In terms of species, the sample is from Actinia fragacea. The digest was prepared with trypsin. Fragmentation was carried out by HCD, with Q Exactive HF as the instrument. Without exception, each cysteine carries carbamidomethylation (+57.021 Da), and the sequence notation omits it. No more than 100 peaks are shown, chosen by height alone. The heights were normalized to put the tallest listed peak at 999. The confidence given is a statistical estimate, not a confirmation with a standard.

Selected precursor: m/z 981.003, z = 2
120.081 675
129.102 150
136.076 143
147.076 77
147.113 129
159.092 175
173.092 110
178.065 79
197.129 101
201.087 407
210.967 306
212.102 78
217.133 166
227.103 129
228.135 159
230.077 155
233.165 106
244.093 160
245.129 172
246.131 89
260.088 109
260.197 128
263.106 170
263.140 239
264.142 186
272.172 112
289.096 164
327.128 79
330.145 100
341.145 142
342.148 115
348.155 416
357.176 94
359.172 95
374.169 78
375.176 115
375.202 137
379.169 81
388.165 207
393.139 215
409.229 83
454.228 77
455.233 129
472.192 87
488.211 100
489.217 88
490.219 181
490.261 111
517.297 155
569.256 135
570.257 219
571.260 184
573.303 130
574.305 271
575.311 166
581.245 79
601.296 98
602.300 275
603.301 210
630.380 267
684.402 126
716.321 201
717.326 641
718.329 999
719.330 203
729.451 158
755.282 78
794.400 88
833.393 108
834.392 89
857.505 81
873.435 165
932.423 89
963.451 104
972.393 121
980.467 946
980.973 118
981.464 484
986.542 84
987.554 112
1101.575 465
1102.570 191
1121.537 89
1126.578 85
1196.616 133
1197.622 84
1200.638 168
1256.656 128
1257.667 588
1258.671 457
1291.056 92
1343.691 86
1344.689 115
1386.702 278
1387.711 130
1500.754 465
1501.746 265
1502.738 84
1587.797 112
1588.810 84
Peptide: EAFLNEGVDEQVLQELK
ID confidence: high, 99%
PTMs: none; Backbone bonds with an ion: 14 of 16; Precursor neutral mass: 1959.991 Da
Explained peaks: 147.113 y1 | 260.197 y2 | 517.297 y4 | 630.380 y5 | 729.451 y6 | 857.505 y7 | 986.542 y8 | 1101.575 y9 | 1200.638 y10 | 1257.667 y11 | 1386.702 y12 | 1500.754 y13 | 201.087 b2 | 348.155 b3 | 129.102 y1-18 | 330.145 b3-18 | 173.092 a2 | 357.176 int. LNE | 375.202 int. FLN | 120.081 immonium F | 1102.570 y9+i | 1258.671 y11+i | 1387.711 y12+i | 1501.746 y13+i | 1502.738 y13+2i